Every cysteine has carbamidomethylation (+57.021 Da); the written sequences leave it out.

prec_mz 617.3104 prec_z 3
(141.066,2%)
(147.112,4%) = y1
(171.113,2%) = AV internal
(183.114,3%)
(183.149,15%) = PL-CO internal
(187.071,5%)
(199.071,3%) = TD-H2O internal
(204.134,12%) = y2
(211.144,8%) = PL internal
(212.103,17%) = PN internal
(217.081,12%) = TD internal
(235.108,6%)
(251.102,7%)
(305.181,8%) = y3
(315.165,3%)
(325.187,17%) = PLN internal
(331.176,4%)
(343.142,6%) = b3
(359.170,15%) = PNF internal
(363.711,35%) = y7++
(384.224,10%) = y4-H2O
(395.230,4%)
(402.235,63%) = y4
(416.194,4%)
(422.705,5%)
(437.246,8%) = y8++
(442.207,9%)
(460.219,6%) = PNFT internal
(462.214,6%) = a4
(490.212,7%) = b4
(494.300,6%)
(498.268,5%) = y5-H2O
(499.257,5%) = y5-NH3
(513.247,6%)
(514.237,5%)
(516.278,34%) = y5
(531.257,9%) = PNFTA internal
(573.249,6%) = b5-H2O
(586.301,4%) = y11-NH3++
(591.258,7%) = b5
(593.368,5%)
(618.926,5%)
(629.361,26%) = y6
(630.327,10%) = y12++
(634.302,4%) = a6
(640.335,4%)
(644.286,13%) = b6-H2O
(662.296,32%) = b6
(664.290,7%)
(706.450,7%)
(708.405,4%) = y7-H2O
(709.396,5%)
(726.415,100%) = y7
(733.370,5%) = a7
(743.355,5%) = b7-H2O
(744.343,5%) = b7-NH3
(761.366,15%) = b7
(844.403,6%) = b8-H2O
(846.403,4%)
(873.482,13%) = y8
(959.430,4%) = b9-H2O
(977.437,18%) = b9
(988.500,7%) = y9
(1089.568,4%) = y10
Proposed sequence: MPNFTAVTDFPLNPTGK
Confidence in the match: 98%
Runners-up: n/a
PTMs: none
Molecular formula: C84H128N20O25S
Calculated monoisotopic mass: 1848.9080 Da
Intensity explained: 85%
Bond coverage: 14 of 16
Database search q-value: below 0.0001
Measured neutral mass: 1848.909 Da

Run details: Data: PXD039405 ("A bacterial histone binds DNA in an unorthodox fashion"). Experimental condition: organism: Bdellovibrio bacteriovorus; material: cells; extract: whole cell extract; method: Q Exactive, HCD, 120 min gradient. The proteins underwent trypsin digestion. Ions fragmented via HCD.